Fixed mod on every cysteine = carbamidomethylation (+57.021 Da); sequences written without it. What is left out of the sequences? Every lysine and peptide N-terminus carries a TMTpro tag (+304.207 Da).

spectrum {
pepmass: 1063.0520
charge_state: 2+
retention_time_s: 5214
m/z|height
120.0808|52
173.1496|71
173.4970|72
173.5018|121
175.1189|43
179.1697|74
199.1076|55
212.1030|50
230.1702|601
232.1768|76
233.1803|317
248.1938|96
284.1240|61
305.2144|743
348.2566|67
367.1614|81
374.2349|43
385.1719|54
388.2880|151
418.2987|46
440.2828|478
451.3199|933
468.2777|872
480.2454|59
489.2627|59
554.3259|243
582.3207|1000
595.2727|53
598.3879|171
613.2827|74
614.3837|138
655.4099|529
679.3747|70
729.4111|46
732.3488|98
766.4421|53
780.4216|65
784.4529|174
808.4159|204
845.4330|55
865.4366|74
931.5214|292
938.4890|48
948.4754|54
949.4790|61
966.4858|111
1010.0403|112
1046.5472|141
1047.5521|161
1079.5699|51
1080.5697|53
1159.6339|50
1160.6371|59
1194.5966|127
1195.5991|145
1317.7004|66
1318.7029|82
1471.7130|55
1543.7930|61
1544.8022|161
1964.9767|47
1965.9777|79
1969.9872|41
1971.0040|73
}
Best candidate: YNPEGTIDFEGFK
Probability correct: 0.90
Modified residues: only the fixed ones
Elemental formula: C86[13C]14H147N17[15N]4O29
Calculated mass: 2124.1025 Da
Precursor mass error: -6.1 ppm
Matched intensity: 71%
Backbone bonds with an ion: 12 of 12
Protein match: Diacylglycerol kinase (Dgkb, A0A8I5ZWT2)
Protein's organism: Rattus norvegicus
Measured neutral mass: 2124.089 Da
Fragment annotation: {"b2": 582.3207, "y1": 451.3199, "b1": 468.2777, "tag ion": 305.2144, "y3": 655.4099, "a1": 440.2828, "y5": 931.5214, "a2": 554.3259, "b4": 808.4159, "y4": 784.4529, "y2": 598.3879, "y6 isotope": 1047.5521, "b8 isotope": 1195.5991, "y6": 1046.5472, "b8": 1194.5966, "b6": 966.4858, "y9 isotope": 1318.7029, "internal-PEGTID": 613.2827, "b5": 865.4366, "b3": 679.3747, "y9": 1317.7004, "a4": 780.4216, "b6-H2O isotope": 949.4790, "y11": 1543.7930, "internal-PEG": 284.1240, "y7 isotope": 1160.6371, "internal-PEGT": 385.1719, "b6-H2O": 948.4754, "b7 isotope": 1080.5697, "y4-H2O": 766.4421, "imm F": 120.0808, "b7": 1079.5699, "y7": 1159.6339, "internal-NP": 212.1030, "a6": 938.4890}

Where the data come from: The sample was sourced from Rattus norvegicus. The sample: material: whole brain. Digestion protease: trypsin. Measured on Orbitrap Fusion (HCD).